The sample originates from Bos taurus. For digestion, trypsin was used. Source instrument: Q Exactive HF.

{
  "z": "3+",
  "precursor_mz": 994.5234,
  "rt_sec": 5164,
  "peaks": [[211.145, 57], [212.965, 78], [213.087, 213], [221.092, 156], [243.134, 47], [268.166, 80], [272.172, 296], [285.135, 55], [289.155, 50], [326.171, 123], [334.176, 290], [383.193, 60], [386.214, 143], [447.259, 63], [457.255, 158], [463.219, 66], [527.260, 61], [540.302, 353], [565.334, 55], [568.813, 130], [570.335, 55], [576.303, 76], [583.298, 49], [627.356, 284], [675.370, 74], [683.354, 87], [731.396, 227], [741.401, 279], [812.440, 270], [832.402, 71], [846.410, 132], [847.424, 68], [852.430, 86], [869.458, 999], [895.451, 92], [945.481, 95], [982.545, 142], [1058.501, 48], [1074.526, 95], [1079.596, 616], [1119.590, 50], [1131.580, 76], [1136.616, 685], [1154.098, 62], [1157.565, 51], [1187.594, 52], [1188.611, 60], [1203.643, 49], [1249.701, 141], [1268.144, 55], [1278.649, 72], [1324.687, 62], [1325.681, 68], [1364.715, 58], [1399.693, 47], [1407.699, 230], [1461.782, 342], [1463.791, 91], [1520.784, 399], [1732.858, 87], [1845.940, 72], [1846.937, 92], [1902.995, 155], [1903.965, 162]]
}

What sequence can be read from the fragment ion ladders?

A precursor at m/z 994.5234 with charge 3+ means a neutral mass of 2980.548 Da.

y ions: C-terminus first, starting mass water plus a proton (19.018):
y2 272.172: +253.154 = a gap, perhaps P + R
y3 386.214: +114.042 = N
y4 457.255: +71.041 = A
y5 570.335: +113.080 = L/I
y6 627.356: +57.021 = G
y7 741.401: +114.045 = N
y8 812.440: +71.039 = A
y9 869.458: +57.018 = G
y10 982.545: +113.087 = L/I
y11 1079.596: +97.051 = P
y12 1136.616: +57.020 = G
y13 1249.701: +113.085 = L/I
y14 1364.715: +115.014 = D
y15 1461.782: +97.067 = P
Last y ion to MH+: 1519.77 = an unresolved gap

In the b series, reading runs from the N-terminus and begins at a proton (1.007):
b2 221.092: +220.085 = a gap, perhaps G + Y
b3 334.176: +113.084 = L/I
b4 447.259: +113.083 = L/I
b5 576.303: +129.044 = E
b6 675.370: +99.067 = V
b8 895.451: +220.081 = a gap, perhaps G + Y
b10 1131.580: +236.129 = a gap, perhaps H + V
b11 1278.649: +147.069 = F
b12 1407.699: +129.050 = E
b13 1520.784: +113.085 = L/I
b15 1732.858: +212.074 = a gap, perhaps D + P
b16 1845.940: +113.082 = L/I

Together the steps give [220.085 Da]LLEV[220.081 Da][236.129 Da]FELPDLGPLGANGLAN[253.154 Da], with each open stretch written as its mass. I and L are not distinguished.

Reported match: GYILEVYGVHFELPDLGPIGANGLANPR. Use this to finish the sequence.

220.085: GY, 220.085 by calculation
220.081: YG, 220.085 by calculation
236.129: VH, 236.127 by calculation
253.154: PR, 253.154 by calculation
Calculated mass 2980.545 Da; observed 2980.548 Da.

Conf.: 99%
Fragment ions:
m/z 211.145: int LP
m/z 213.087: int PD
m/z 221.092: b2
m/z 243.134: int LE
m/z 268.166: int LGP
m/z 272.172: y2
m/z 285.135: int HF
m/z 326.171: int LPD
m/z 334.176: b3
m/z 383.193: int PDLG
m/z 386.214: y3
m/z 447.259: b4
m/z 457.255: y4
m/z 527.260: int HFEL
m/z 540.302: y11++
m/z 568.813: y12++
m/z 570.335: y5
m/z 576.303: b5
m/z 627.356: y6
m/z 675.370: b6
m/z 731.396: y15++
m/z 741.401: y7
m/z 812.440: y8
m/z 852.430: y9-NH3
m/z 869.458: y9
m/z 895.451: b8
m/z 982.545: y10
m/z 1079.596: y11
m/z 1119.590: y12-NH3
m/z 1131.580: b10
m/z 1136.616: y12
m/z 1154.098: y22++
m/z 1203.643: y23++
m/z 1249.701: y13
m/z 1268.144: y24++
m/z 1278.649: b11
m/z 1324.687: y25++
m/z 1364.715: y14
m/z 1407.699: b12
m/z 1461.782: y15
m/z 1520.784: b13
m/z 1732.858: b15
m/z 1845.940: b16
m/z 1846.937: b16 isotope